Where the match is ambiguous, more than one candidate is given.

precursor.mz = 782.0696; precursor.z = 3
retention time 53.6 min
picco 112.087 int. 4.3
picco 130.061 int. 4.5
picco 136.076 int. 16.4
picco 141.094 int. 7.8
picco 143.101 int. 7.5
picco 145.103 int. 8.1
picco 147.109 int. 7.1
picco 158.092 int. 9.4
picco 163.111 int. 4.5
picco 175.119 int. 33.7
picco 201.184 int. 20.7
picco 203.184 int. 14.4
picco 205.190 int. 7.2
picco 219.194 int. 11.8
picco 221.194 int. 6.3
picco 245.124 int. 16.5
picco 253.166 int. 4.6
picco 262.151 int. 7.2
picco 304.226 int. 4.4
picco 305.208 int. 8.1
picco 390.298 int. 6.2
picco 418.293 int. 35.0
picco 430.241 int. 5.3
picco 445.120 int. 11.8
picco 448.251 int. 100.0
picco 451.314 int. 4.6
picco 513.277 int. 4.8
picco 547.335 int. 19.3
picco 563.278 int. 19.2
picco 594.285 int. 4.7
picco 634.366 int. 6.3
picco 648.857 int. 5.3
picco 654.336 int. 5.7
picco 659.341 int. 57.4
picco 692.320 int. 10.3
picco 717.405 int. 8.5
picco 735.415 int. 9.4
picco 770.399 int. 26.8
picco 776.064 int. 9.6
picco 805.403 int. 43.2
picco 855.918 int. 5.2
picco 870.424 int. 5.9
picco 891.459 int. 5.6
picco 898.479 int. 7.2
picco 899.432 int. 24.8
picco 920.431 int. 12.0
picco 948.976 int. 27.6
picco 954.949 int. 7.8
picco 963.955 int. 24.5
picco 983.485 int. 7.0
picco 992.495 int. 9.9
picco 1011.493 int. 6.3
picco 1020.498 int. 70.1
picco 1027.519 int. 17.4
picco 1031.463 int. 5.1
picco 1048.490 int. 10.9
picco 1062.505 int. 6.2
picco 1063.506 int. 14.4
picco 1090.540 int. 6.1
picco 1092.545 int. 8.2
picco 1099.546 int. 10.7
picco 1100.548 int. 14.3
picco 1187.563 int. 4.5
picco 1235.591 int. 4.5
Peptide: (itraq8)-LESTYEIRQDIEDSVSR - 0.99
Modified residues: an iTRAQ 8-plex tag on the N-terminus; Calculated mass: 2343.1861 Da; Error: +0.4 ppm; Neutral mass: 2343.187 Da
Ions assigned: 175.119 y1 | 262.151 y2 | 448.251 y4 | 563.278 y5 | 692.320 y6 | 805.403 y7 | 920.431 y8 | 1048.490 y9 | 659.341 y11++ | 855.918 y14++ | 899.432 y15++ | 963.955 y16++ | 418.293 b1 | 547.335 b2 | 634.366 b3 | 735.415 b4 | 898.479 b5 | 1027.519 b6 | 648.857 b8++ | 770.399 b10++ | 891.459 b12++ | 948.976 b13++ | 992.495 b14++ | 158.092 y1-NH3 | 245.124 y2-NH3 | 430.241 y4-H2O | 1031.463 y9-NH3 | 1187.563 y10-NH3 | 594.285 y10-NH3++ | 954.949 y16-H2O++ | 717.405 b4-H2O | 983.485 b14-H2O++ | 390.298 a1 | 776.064 prec-H2O+++ | 513.277 internal IRQD | 112.087 immonium R-NH3 | 136.076 immonium Y | 305.208 intact tag

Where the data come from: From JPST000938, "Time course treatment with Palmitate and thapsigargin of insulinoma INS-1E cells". Material from Rattus rattus was analysed. Sample details: material: INS-1E insulinoma cells; strain: INS-1E. Proteolysis was carried out with trypsin. For these measurements the instrument was LTQ Orbitrap Velos and fragmentation was done by HCD.